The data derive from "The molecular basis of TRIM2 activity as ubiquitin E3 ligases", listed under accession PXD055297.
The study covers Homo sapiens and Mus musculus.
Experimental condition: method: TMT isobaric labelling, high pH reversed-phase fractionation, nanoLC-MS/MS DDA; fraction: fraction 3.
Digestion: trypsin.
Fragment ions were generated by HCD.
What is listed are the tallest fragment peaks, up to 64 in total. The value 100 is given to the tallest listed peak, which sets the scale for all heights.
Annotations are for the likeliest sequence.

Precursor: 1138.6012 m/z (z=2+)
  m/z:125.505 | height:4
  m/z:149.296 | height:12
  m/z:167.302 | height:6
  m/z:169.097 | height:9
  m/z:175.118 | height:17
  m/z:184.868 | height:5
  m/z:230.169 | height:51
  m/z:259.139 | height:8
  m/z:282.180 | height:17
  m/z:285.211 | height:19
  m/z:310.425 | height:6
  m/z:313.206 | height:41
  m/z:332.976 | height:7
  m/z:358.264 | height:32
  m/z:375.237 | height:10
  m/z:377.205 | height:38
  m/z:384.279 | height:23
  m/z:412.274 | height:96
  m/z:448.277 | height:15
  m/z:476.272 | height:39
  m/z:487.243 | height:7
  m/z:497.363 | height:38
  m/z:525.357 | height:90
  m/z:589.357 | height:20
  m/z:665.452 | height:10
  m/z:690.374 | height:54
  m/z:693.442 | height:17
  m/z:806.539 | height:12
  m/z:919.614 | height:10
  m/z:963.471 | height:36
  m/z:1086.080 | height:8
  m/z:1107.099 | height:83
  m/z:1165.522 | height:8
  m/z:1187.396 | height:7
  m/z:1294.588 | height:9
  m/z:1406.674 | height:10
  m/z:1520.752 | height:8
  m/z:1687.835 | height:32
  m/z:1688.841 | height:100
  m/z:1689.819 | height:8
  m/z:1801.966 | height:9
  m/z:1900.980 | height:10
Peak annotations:
175.118 y1 +R
375.237 y3 +VT
690.374 y6 +SVE
963.471 y9 +TGD
1165.522 y11 +SD
1406.674 y13 +IQ
1687.835 y16 +PAL
377.205 b1 +(tmt)-M(ox)
476.272 b2 +V
589.357 b3 +I
259.139 y2-NH3
487.243 y4-NH3
412.274 b2-CH4SO
525.357 b3-CH4SO
919.614 b7-CH4SO
448.277 a2
282.180 internal-IPA
230.169 cleaved tag
Plausible peptides:
1. (tmt)-M(ox)VIPALIQSDTGDSVEVTR (0.99)
Modified residues: a TMT 6/10/11-plex tag on the N-terminus and oxidation on M1
Mass error: -2.4 ppm
Matched intensity: 54%